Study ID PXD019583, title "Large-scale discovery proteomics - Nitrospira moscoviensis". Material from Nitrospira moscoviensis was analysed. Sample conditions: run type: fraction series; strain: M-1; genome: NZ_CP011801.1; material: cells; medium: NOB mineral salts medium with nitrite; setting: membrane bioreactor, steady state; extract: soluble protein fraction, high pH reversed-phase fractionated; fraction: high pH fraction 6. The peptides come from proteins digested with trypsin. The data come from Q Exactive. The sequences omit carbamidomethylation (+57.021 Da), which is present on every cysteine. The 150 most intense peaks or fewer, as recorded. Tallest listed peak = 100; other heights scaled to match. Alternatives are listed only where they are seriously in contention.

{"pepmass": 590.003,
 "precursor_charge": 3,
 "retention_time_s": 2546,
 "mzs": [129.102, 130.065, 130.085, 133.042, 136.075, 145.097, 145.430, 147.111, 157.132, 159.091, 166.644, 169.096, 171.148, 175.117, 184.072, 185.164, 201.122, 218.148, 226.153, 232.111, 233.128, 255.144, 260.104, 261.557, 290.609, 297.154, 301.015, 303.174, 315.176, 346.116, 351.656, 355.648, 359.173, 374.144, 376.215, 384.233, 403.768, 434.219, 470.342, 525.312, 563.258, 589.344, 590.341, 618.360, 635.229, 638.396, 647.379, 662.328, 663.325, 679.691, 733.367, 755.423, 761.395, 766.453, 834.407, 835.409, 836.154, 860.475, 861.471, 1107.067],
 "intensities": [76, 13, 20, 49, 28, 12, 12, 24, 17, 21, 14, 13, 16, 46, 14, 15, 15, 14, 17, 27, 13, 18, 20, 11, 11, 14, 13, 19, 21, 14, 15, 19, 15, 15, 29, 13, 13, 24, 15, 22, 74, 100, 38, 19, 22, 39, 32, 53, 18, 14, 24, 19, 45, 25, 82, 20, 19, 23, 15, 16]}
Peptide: TGRPLLQQNLATVTQK
Confidence in the match: strong, 90%
Could also be: none found
Modified residues: none; Share of listed intensity explained: 17%; Cleavages seen: 6 of 15; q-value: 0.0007; Source protein: Putative Exopolyphosphatase (NITMOv2_4660, A0A0K2GJB3); Taxon: Nitrospira moscoviensis; Precursor neutral mass: 1766.987 Da; Order not shown by the fragments: T1-R3, P4-L5, Q8-V13, T14-Q15
Identified fragments: {"129.102": "y1-H2O", "130.085": "y1-NH3", "147.111": "y1", "315.176": "b3", "376.215": "y3", "525.312": "b5", "638.396": "b6", "766.453": "b7"}
Further peaks fit a co-eluting peptide: KPAKPAQLVTAVEMGAR/3 at m/z 589.67, with y1 175.117, b2 226.153, y3 303.174, y4 434.219, y5 563.258, y6 662.328, y7 733.367, y8 834.407